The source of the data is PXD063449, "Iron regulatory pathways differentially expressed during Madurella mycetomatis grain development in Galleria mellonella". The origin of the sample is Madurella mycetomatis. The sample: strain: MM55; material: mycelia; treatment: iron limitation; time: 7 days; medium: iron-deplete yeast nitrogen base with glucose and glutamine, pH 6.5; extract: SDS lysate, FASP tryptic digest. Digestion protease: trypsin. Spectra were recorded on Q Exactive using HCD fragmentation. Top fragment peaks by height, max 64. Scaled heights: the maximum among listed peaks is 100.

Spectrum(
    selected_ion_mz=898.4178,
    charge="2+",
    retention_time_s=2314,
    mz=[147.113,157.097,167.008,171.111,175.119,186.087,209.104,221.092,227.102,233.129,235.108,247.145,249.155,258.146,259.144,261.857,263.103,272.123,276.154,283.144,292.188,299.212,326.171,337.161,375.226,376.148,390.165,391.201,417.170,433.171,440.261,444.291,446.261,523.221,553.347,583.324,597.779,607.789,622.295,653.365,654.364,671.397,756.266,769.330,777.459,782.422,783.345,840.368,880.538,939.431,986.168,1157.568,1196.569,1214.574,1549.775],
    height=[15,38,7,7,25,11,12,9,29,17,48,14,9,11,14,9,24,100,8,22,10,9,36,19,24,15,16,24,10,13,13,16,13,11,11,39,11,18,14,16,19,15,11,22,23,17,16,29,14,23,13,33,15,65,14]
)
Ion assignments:
m/z 147.11: y1 +K
m/z 276.15: y2 +E
m/z 375.23: y3 +V
m/z 446.26: y4 +A
m/z 583.32: y5 +H
m/z 782.42: y7 +AQ
m/z 1157.57: y10 +PYD
m/z 1214.57: y11 +G
m/z 607.79: y11²⁺
m/z 157.10: b2 +GV
m/z 272.12: b3 +D
m/z 258.15: y2-H2O
m/z 1196.57: y11-H2O
m/z 337.16: int AQH
m/z 376.15: int PYD
m/z 433.17: int GPYD
Candidate: GVDFYGPYDAQHAVEK
P(correct): 99%
Modified residues: none | Elemental formula: C82H114N20O26 | Calculated mass: 1794.8213 Da | Explained intensity: 40% | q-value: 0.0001 | Source protein: Sulfate adenylyltransferase (MET3, A0A175WGJ7) | Protein positions: 303-318 | Taxon: Madurella mycetomatis | Stretches of unproven order: G1-V2, F4-Y5, P7-D9, A10-Q11